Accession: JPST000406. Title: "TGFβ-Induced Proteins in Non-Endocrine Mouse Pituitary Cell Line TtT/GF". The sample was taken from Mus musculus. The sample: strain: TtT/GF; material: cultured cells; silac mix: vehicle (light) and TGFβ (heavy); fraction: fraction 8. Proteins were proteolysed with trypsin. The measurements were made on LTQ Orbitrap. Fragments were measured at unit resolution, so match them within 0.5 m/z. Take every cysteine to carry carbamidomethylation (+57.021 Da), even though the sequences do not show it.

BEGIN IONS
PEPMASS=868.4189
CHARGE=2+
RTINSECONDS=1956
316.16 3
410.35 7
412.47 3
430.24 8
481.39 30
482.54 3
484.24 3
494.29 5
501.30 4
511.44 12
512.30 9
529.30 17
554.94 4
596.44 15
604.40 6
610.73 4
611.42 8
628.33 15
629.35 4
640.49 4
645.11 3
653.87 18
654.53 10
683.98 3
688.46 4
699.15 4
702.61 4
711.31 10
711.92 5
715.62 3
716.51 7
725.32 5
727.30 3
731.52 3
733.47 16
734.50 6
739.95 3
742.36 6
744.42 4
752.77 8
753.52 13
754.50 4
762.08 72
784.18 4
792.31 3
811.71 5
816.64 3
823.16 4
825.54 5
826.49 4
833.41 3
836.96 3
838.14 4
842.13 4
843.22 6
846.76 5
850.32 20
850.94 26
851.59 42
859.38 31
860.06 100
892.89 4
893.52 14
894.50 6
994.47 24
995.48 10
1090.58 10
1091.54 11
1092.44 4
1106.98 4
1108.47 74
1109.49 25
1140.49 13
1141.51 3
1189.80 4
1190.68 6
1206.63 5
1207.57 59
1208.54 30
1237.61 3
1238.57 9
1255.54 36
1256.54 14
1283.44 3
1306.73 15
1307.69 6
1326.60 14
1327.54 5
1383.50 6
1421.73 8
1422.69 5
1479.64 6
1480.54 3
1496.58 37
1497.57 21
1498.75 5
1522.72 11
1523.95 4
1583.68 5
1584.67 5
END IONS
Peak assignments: 410.35: y4, 481.39: y5, 596.44: y6, 733.47: y7, 893.52: y8, 994.47: y9, 1108.47: y10, 1207.57: y11, 604.40: y11 2+, 1306.73: y12, 653.87: y12 2+, 1421.73: y13, 711.31: y13 2+, 1522.72: y14, 762.08: y14 2+, 430.24: b4, 529.30: b5, 628.33: b6, 742.36: b7, 1140.49: b10, 1255.54: b11, 1326.60: b12, 1383.50: b13, 1496.58: b14, 1583.68: b15, 1090.58: y10-H2O, 1091.54: y10-NH3, 1190.68: y11-NH3, 511.44: b5-H2O, 611.42: b6-NH3, 725.32: b7-NH3, 825.54: b8-H2O, 1237.61: b11-H2O, 1238.57: b11-NH3, 1479.64: b14-NH3, 501.30: a5, 859.38: p-H2O 2+, 482.54: y5 isotope, 629.35: b6 isotope, 734.50: y7 isotope, 894.50: y8 isotope, 995.48: y9 isotope, 1092.44: y10-NH3 isotope, 1109.49: y10 isotope, 1141.51: b10 isotope, 1208.54: y11 isotope, 1256.54: b11 isotope, 1307.69: y12 isotope, 1327.54: b12 isotope, 1422.69: y13 isotope, 1480.54: b14-NH3 isotope, 1497.57: b14 isotope, 1584.67: b15 isotope
What it could be:
* NVTDVVNTCHDAGISK(+6.02) | very high, 99%
PTMs: a heavy SILAC label on K16; Calculated monoisotopic mass: 1734.8302 Da; Precursor error: -4.0 ppm; Bonds covered: 14 of 15; From protein: RNA-splicing ligase RtcB homolog (Rtcb, Q99LF4); Residues: 477-492; Species: Mus musculus